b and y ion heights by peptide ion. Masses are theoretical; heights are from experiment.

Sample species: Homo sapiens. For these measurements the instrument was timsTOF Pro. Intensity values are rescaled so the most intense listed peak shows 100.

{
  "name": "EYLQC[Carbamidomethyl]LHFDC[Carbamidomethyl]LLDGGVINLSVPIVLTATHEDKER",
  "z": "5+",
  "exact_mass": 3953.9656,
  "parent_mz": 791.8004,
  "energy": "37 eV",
  "peak_list": [[293.113,86,"b2"],[406.197,35,"b3"],[432.257,78,"y3"],[534.256,28,"b4"],[546.253,15,"b8^2+"],[547.283,45,"y4"],[600.304,38,"y10^2+"],[603.766,100,"b9^2+"],[649.839,31,"y11^2+"],[676.326,65,"y5"],[683.781,33,"b10^2+"],[706.381,53,"y12^2+"],[754.907,88,"y13^2+"],[847.957,35,"y15^2+"],[904.499,58,"y16^2+"],[911.400,59,"b15^2+"],[914.433,75,"y7"],[985.470,25,"y8"],[1086.517,72,"y9"],[1199.601,12,"y10"],[1224.090,44,"b21^2+"]]
}

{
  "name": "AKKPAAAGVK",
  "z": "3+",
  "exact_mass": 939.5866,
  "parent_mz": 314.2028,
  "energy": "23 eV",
  "peak_list": [[200.139,87,"b2"],[284.184,80,"b6^2+"],[303.203,70,"y3"],[307.187,43,"y7^2+"],[328.234,23,"b3"],[371.235,100,"y8^2+"],[374.240,86,"y4"],[425.287,24,"b4"],[445.277,83,"y5"],[496.324,61,"b5"],[516.314,53,"y6"],[567.361,83,"b6"],[613.367,56,"y7"],[695.420,30,"b8"]]
}

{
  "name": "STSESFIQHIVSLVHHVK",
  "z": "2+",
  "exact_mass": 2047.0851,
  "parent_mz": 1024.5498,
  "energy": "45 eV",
  "peak_list": [[246.181,69,"y2"],[383.240,62,"y3"],[405.162,39,"b4"],[492.194,26,"b5"],[520.299,44,"y4"],[619.367,56,"y5"],[639.262,58,"b6"],[752.346,58,"b7"],[819.484,100,"y7"],[880.405,51,"b8"],[918.552,28,"y8"],[1017.464,26,"b9"],[1031.636,21,"y9"],[1130.548,21,"b10"],[1168.695,14,"y10"],[1229.616,10,"b11"],[1296.754,22,"y11"],[1316.648,21,"b12"],[1409.838,36,"y12"],[1528.801,61,"b14"]]
}

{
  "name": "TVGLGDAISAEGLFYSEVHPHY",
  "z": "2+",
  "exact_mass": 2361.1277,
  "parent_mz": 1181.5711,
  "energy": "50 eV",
  "peak_list": [[258.145,70,"b3"],[319.140,58,"y2"],[371.229,97,"b4"],[416.193,39,"y3"],[428.250,37,"b5"],[543.277,45,"b6"],[553.252,100,"y4"],[614.314,73,"b7"],[652.320,77,"y5"],[727.398,66,"b8"],[781.363,76,"y6"],[814.430,17,"b9"],[868.395,32,"y7"],[885.468,34,"b10"],[1014.510,68,"b11"],[1031.458,59,"y8"],[1178.526,20,"y9"],[1184.616,52,"b13"],[1291.611,70,"y10"],[1348.632,31,"y11"],[1494.747,31,"b15"]]
}

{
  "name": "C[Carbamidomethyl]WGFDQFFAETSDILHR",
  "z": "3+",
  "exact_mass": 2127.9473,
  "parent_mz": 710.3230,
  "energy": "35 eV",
  "peak_list": [[312.178,15,"y2"],[347.117,66,"b2"],[404.139,24,"b3"],[421.230,98,"y7^2+"],[425.262,32,"y3"],[521.270,43,"y9^2+"],[538.346,71,"y4"],[551.207,24,"b4"],[594.804,57,"y10^2+"],[653.373,100,"y5"],[666.234,68,"b5"],[668.338,55,"y11^2+"],[740.405,59,"y6"],[789.881,100,"y13^2+"],[794.293,34,"b6"],[841.453,57,"y7"],[891.926,29,"y15^2+"],[941.361,28,"b7"],[970.495,51,"y8"],[1041.532,44,"y9"],[1188.601,32,"y10"]]
}